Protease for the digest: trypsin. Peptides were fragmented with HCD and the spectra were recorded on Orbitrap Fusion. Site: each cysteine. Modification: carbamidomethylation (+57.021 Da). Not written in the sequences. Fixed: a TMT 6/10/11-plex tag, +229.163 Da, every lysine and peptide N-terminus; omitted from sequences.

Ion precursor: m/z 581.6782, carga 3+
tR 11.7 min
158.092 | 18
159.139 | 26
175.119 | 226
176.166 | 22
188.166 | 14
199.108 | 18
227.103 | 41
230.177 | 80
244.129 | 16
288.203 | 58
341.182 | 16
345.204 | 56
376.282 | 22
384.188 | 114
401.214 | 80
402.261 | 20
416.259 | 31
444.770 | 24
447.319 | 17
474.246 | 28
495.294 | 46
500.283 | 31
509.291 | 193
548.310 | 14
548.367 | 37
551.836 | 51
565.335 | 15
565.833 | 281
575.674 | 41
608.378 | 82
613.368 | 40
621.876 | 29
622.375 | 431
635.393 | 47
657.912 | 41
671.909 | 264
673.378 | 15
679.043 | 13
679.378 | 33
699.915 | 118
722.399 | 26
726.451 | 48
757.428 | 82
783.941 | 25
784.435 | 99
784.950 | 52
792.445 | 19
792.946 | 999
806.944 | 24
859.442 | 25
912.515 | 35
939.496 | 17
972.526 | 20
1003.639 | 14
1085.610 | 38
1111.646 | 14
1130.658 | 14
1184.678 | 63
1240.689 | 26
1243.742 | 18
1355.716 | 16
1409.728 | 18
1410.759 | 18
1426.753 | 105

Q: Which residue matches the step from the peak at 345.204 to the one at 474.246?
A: Gap: 129.042 | Match: glutamate (E) | Residue mass: 129.043

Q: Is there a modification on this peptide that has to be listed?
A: No modifications to list.

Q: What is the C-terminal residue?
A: Residue: arginine (R).

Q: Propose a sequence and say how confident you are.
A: DEKGELLVPER (99%)

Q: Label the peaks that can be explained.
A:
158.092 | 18 y1-NH3
159.139 | 26 n/a
175.119 | 226 y1
176.166 | 22 n/a
188.166 | 14 n/a
199.108 | 18 int. PE-CO
227.103 | 41 int. PE
230.177 | 80 n/a
244.129 | 16 n/a
288.203 | 58 n/a
341.182 | 16 n/a
345.204 | 56 b1
376.282 | 22 n/a
384.188 | 114 y3-NH3
401.214 | 80 y3
402.261 | 20 n/a
416.259 | 31 b3^2
444.770 | 24 b4^2
447.319 | 17 n/a
474.246 | 28 b2
495.294 | 46 n/a
500.283 | 31 y4
509.291 | 193 b5^2
548.310 | 14 n/a
548.367 | 37 n/a
551.836 | 51 n/a
565.335 | 15 n/a
565.833 | 281 b6^2
575.674 | 41 precursor-H2O^3
608.378 | 82 n/a
613.368 | 40 y5
621.876 | 29 n/a
622.375 | 431 b7^2
635.393 | 47 y9^2
657.912 | 41 n/a
671.909 | 264 b8^2
673.378 | 15 int. EKGE
679.043 | 13 n/a
679.378 | 33 n/a
699.915 | 118 y10^2
722.399 | 26 n/a
726.451 | 48 y6
757.428 | 82 n/a
783.941 | 25 n/a
784.435 | 99 n/a
784.950 | 52 b10^2
792.445 | 19 n/a
792.946 | 999 n/a
806.944 | 24 n/a
859.442 | 25 n/a
912.515 | 35 y8
939.496 | 17 n/a
972.526 | 20 n/a
1003.639 | 14 n/a
1085.610 | 38 n/a
1111.646 | 14 n/a
1130.658 | 14 b6
1184.678 | 63 n/a
1240.689 | 26 n/a
1243.742 | 18 b7
1355.716 | 16 n/a
1409.728 | 18 n/a
1410.759 | 18 n/a
1426.753 | 105 n/a

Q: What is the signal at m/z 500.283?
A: m/z 500.283 = y4; the last 4 residues (VPER), charge 1+.

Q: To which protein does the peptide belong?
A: Type II NADH:quinone oxidoreductase (ndh, P00393), residues 101 to 111.

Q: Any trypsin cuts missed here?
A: missed=1; after K3.

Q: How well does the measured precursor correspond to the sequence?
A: Against the calculated m/z of 581.6733, the error is +8.5 ppm.